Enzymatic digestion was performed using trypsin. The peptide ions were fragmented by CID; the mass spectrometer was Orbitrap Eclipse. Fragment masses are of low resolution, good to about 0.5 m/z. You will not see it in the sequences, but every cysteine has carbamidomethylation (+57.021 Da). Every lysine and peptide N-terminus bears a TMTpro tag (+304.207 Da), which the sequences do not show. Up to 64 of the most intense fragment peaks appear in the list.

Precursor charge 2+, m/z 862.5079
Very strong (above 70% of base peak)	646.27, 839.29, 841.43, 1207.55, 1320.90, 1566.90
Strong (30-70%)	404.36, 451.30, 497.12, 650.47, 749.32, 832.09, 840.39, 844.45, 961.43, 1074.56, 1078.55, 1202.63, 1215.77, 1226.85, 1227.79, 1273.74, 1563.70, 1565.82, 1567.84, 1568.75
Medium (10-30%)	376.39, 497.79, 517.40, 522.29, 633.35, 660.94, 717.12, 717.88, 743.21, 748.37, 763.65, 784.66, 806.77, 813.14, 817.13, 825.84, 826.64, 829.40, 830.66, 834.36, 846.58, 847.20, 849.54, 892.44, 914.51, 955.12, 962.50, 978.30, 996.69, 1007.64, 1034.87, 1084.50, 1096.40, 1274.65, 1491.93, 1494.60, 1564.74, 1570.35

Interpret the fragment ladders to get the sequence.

Precursor m/z = 862.5079, charge = 2+, neutral mass = 1723.001 Da.

y series read C-terminus first; origin at water plus a proton (19.018):
y1 451.30: +432.28 = K(+304.21)
y2 522.29: +70.99 = A
y3 650.47: +128.18 = Q
y4 763.65: +113.18 = L/I
y5 892.44: +128.79 = E
y6 1007.64: +115.20 = a mass that would fit D
y7 1078.55: +70.91 = A
y8 1207.55: +129.00 = E
y9 1320.90: +113.35 = L/I
Step from the final y ion to the whole peptide (MH+): 403.11 = V with the terminal +304.21

b ions read from the N-terminal end; the starting point is a proton (1.007):
b1 404.36: +403.35 = V with the terminal +304.21
b2 517.40: +113.04 = L/I
b3 646.27: +128.87 = E
b? 961.43: +315.16 = a gap (could be E + W, in either order)
b? 1074.56: +113.13 = L/I
b? 1202.63: +128.07 = Q
b? 1273.74: +71.11 = A
Delta mass, final b ion to full peptide (MH+ minus water): 432.26 = K(+304.21)

The steps fix VLEA[gap 115.20]ELQAK, where a mass stands for residues that they leave open. L is written for L/I.

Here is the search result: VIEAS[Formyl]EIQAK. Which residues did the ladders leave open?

Gap 115.20 -> S[Formyl] (115.027)
The whole peptide comes to 1723.001 Da, against 1723.001 measured.

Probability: 0.90
Interpreted peaks: 451.30 (y_1); 522.29 (y_2); 650.47 (y_3); 763.65 (y_4); 892.44 (y_5); 1007.64 (y_6); 1078.55 (y_7); 1207.55 (y_8); 1320.90 (y_9); 660.94 (y_9^2); 404.36 (b_1); 517.40 (b_2); 646.27 (b_3); 961.43 (b_6); 1074.56 (b_7); 1202.63 (b_8); 1273.74 (b_9); 633.35 (y_3-NH3); 376.39 (a_1); 962.50 (b_6 13C); 1274.65 (b_9 13C)